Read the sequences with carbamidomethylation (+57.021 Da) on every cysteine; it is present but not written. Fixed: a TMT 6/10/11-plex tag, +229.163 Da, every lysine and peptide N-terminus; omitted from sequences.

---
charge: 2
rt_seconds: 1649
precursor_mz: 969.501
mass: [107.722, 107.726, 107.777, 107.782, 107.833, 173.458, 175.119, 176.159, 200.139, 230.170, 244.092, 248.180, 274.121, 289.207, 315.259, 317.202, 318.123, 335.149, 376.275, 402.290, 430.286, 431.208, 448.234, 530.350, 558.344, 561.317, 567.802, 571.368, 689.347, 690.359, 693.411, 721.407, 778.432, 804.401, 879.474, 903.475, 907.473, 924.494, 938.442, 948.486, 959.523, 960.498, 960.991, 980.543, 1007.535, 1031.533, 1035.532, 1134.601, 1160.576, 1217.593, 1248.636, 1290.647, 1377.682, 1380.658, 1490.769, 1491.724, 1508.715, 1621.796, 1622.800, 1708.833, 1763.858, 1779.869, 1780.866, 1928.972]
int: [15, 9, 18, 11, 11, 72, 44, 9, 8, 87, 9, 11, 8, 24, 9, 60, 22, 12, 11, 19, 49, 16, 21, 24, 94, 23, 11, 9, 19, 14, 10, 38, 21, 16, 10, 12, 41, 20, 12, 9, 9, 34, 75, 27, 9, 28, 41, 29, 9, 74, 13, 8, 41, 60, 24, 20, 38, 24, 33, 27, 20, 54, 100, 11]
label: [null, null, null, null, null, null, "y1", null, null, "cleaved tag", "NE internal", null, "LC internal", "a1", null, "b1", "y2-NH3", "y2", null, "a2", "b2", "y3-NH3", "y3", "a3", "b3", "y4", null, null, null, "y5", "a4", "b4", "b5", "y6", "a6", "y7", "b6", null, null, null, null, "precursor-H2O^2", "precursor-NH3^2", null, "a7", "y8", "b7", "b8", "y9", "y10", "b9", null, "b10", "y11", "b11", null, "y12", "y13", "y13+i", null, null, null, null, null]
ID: SLQYGEQVNEILCR
Assignment confidence: 99%
Theoretical neutral mass: 1936.9880 Da; Explained intensity: 69%; Bond coverage: 13 of 13; Source protein: DnaJ homolog subfamily C member 13 (DNAJC13, O75165)

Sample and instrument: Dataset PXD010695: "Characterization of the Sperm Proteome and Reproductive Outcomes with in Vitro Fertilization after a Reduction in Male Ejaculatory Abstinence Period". Sample from Homo sapiens. Experimental condition: material: sperm from semen; clinical group: normal. Proteolysis was carried out with trypsin. Measured on Orbitrap Fusion (HCD).